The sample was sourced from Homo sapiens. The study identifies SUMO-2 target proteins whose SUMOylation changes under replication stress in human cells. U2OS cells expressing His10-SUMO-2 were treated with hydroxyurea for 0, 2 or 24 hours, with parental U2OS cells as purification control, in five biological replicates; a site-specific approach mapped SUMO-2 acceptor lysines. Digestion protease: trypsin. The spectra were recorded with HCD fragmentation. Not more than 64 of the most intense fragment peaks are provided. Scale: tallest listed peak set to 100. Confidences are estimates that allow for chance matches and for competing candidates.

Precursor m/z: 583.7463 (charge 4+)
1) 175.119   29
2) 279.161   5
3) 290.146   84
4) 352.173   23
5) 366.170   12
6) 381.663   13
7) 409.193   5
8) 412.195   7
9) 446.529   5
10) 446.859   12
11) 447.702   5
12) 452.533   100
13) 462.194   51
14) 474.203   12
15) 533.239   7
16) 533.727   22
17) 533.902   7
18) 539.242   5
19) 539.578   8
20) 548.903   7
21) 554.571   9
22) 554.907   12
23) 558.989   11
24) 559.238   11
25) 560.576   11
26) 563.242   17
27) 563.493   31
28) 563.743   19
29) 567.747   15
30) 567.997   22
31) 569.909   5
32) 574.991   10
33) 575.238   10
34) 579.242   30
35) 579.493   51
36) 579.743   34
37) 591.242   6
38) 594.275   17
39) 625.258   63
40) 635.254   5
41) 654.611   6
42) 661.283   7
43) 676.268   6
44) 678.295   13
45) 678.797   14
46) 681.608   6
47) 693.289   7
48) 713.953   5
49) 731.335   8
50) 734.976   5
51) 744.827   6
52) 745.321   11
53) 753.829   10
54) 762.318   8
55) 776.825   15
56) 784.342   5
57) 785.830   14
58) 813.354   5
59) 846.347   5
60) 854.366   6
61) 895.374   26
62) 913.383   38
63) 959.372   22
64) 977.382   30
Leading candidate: EGSRPMM[+15.9949]GDHRDGQHYGDDR [low, 50%]; else EGSRPM[+15.9949]MGDHRDGQHYGDDR [very low, 35%]
Same sequence; the site is what is uncertain.
Taxon: Homo sapiens
Labelled peaks for the leading candidate:
1) 175.119   29 <y1>
2) 279.161   5 <none>
3) 290.146   84 <y2>
4) 352.173   23 <none>
5) 366.170   12 <none>
6) 381.663   13 <y6(2+)>
7) 409.193   5 <DHR internal>
8) 412.195   7 <b4-18>
9) 446.529   5 <none>
10) 446.859   12 <none>
11) 447.702   5 <none>
12) 452.533   100 <y11(3+)>
13) 462.194   51 <y4>
14) 474.203   12 <y8(2+)>
15) 533.239   7 <none>
16) 533.727   22 <none>
17) 533.902   7 <none>
18) 539.242   5 <none>
19) 539.578   8 <none>
20) 548.903   7 <none>
21) 554.571   9 <none>
22) 554.907   12 <none>
23) 558.989   11 <none>
24) 559.238   11 <none>
25) 560.576   11 <none>
26) 563.242   17 <none>
27) 563.493   31 <none>
28) 563.743   19 <none>
29) 567.747   15 <precursor-64(4+)>
30) 567.997   22 <precursor-64(4+)+i>
31) 569.909   5 <b15(3+)>
32) 574.991   10 <none>
33) 575.238   10 <none>
34) 579.242   30 <precursor-18(4+)>
35) 579.493   51 <precursor-17(4+)>
36) 579.743   34 <precursor-17(4+)+i>
37) 591.242   6 <none>
38) 594.275   17 <none>
39) 625.258   63 <y5>
40) 635.254   5 <none>
41) 654.611   6 <none>
42) 661.283   7 <none>
43) 676.268   6 <none>
44) 678.295   13 <y11(2+)>
45) 678.797   14 <y11(2+)+i>
46) 681.608   6 <b18(3+)>
47) 693.289   7 <b12(2+)>
48) 713.953   5 <none>
49) 731.335   8 <none>
50) 734.976   5 <y19(3+)>
51) 744.827   6 <none>
52) 745.321   11 <none>
53) 753.829   10 <none>
54) 762.318   8 <y6>
55) 776.825   15 <b14-18(2+)>
56) 784.342   5 <none>
57) 785.830   14 <b14(2+)>
58) 813.354   5 <none>
59) 846.347   5 <none>
60) 854.366   6 <b15(2+)>
61) 895.374   26 <none>
62) 913.383   38 <b9-64>
63) 959.372   22 <b9-18>
64) 977.382   30 <b9>